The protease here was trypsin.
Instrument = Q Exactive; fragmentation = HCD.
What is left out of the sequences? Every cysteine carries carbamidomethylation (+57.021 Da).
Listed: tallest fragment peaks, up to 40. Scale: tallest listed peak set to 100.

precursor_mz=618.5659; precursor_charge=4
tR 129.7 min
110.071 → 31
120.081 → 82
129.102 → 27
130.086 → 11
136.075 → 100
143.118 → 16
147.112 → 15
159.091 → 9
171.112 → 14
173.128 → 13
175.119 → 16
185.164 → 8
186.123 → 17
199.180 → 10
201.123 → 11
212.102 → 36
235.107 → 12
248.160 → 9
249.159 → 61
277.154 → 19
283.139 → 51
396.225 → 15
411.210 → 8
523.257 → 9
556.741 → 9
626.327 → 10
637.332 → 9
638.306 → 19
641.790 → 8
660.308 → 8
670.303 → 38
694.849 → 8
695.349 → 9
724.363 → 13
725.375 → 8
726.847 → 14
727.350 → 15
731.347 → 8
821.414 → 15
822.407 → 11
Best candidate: IYPNAIFTVLGGIDEHAHGAM(+15.99)TK
Confidence in the match: 0.90
Explained intensity: 82%; Bonds covered: 10 of 22; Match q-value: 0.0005; Order not fixed by the main ion series: I1-Y2, P3-V9, G12-I13, D14-H16, G19-M21
Fragment annotation: 110.07 -> imm H, 120.08 -> imm F, 129.10 -> y1-18, 130.09 -> y1-17, 136.08 -> imm Y, 143.12 -> internal LG-28, 147.11 -> y1, 171.11 -> internal LG, 173.13 -> internal TV-28, 201.12 -> internal TV, 212.10 -> internal PN, 248.16 -> y2, 249.16 -> a2, 277.15 -> b2, 283.14 -> internal PNA, 396.23 -> internal PNAI, 523.26 -> y5, 556.74 -> y10^2, 638.31 -> y13-64^2, 641.79 -> y12^2, 660.31 -> y6, 670.30 -> y13^2, 694.85 -> y14-64^2, 695.35 -> y14-64^2 M+1, 726.85 -> y14^2, 727.35 -> y14^2 M+1, 731.35 -> y7